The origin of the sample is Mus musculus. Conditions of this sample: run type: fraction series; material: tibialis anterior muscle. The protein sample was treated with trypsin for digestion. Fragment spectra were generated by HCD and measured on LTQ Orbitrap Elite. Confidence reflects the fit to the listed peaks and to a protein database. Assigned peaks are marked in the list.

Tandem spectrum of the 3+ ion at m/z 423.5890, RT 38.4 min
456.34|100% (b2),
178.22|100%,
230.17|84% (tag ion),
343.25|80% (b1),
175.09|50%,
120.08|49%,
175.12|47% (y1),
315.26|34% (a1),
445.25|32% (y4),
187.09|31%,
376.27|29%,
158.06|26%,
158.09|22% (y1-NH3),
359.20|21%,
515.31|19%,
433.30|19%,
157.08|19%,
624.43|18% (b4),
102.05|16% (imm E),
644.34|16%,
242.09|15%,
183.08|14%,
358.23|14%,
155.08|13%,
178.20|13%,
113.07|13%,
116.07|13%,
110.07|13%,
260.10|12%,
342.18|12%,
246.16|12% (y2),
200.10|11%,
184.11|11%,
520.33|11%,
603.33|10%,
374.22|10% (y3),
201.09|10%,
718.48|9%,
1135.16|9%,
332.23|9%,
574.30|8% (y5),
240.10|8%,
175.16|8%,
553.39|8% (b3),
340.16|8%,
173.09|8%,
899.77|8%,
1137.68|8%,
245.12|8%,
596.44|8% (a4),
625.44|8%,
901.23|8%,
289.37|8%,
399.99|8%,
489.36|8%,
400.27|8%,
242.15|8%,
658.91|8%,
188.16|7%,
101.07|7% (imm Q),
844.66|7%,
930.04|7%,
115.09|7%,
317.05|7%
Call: (tmt)-LLPAAEAQAR
Confidence: secure, 99%
Modified residues: a TMT 6/10/11-plex tag on the N-terminus | Monoisotopic mass: 1267.7451 Da | Precursor error: +0.0 ppm | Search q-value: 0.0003 | Source protein: Tripartite motif-containing protein 72 (Trim72, Q1XH17) | Organism: Mus musculus | Measured neutral mass: 1267.745 Da